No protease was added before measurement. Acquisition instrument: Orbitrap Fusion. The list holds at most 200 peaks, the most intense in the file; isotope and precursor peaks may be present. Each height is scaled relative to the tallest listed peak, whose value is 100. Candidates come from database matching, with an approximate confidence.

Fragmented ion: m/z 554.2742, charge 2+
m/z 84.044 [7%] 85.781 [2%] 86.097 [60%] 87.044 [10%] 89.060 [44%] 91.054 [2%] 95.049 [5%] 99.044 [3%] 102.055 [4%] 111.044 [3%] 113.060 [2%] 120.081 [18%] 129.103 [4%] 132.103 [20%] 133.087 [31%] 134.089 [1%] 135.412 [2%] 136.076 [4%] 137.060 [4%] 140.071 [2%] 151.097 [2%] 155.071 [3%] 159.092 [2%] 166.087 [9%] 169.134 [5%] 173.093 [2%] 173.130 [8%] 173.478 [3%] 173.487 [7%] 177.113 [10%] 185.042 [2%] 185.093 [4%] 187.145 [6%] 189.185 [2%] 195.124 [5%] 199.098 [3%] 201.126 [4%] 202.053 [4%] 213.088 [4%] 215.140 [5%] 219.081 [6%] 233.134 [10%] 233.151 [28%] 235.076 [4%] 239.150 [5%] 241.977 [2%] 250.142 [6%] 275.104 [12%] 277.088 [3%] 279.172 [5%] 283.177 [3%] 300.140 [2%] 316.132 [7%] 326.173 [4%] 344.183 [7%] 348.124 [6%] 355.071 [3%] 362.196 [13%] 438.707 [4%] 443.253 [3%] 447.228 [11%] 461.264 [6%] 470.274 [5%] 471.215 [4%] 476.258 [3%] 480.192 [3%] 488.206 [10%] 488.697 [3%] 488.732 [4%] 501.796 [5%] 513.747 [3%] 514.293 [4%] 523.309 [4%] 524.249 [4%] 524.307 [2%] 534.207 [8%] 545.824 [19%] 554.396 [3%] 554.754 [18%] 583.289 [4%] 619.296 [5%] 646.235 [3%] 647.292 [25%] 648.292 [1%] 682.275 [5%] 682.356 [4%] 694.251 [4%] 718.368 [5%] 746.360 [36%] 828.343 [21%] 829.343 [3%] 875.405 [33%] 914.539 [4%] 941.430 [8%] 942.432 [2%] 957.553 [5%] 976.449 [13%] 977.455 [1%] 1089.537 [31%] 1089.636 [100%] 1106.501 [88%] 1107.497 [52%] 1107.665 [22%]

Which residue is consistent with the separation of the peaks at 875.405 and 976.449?
The residue mass of threonine (T) is 101.048, which matches the gap of 101.044.

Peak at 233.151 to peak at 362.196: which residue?
The spacing of 129.045 matches glutamate (E), whose residue mass is 129.043.

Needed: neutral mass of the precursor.
Result 1106.534 Da; calc: (m/z − 1.00728) × 2.

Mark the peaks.
Imm-E-H2O 84.04 | Imm-L/I 86.10 | Imm-E 102.06 | y1 132.10 | Imm-W 159.09 | y2-H2O 215.14 | b2 219.08 | y2 233.15 | y3-H2O 344.18 | b3 348.12 | y3 362.20 | y4-H2O 443.25 | y4 461.26 | b4 534.21 | b5-CH4SO 583.29 | a5 619.30 | b5 647.29 | b5 iso1 648.29 | b6-CH4SO 682.36 | a6 718.37 | b6 746.36 | b7 875.41 | b8 976.45 | b8 iso1 977.46

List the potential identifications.
* AM[+15.9949]EWLVETL, 99%

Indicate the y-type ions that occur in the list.
y1, y2, y3 and y4.